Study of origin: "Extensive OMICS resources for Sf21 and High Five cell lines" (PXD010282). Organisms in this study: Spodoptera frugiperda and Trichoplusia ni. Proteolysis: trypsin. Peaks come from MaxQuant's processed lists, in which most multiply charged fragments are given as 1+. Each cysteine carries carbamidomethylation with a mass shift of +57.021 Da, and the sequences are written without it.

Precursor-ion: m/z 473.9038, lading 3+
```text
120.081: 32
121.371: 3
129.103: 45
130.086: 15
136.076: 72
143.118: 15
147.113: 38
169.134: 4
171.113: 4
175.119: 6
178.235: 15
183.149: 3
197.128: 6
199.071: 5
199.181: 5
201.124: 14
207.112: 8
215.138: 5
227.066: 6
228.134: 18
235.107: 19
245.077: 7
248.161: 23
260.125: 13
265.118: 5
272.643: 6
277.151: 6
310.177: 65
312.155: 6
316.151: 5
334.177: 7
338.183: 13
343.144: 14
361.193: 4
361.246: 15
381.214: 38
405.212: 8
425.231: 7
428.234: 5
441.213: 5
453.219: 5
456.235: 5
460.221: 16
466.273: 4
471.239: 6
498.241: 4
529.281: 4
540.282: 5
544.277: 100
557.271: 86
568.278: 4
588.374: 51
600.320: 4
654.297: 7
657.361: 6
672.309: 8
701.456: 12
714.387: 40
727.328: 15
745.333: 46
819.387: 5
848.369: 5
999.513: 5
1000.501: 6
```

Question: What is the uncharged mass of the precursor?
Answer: Evaluating 3 × (m/z − 1.00728) gives 1418.690 Da.

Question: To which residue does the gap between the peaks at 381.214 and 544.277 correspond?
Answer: The gap equals 163.063 and corresponds to tyrosine (Y), which has a residue mass of 163.063.

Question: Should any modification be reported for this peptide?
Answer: None.

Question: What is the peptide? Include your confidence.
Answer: EYKPGMGLYAYK
Conf.: 99%
Competing matches: n/a

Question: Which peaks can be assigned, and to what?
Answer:
544.277: y4
557.271: b5-H2O
136.076: Y immonium
310.177: y2
745.333: b7-H2O
129.103: y1-H2O
714.387: y6
381.214: y3
147.113: y1
235.107: int(YA)
143.118: int(GL-CO)
130.086: y1-NH3
343.144: int(PGMG)
207.112: int(YA-CO)
405.212: int(GLYA)
334.177: int(GLY)
657.361: y5
272.643: y4++
265.118: a2
999.513: y9
171.113: int(GL)

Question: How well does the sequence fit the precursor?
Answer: Taking 473.9041 as the calculated m/z, the error equals -0.6 ppm.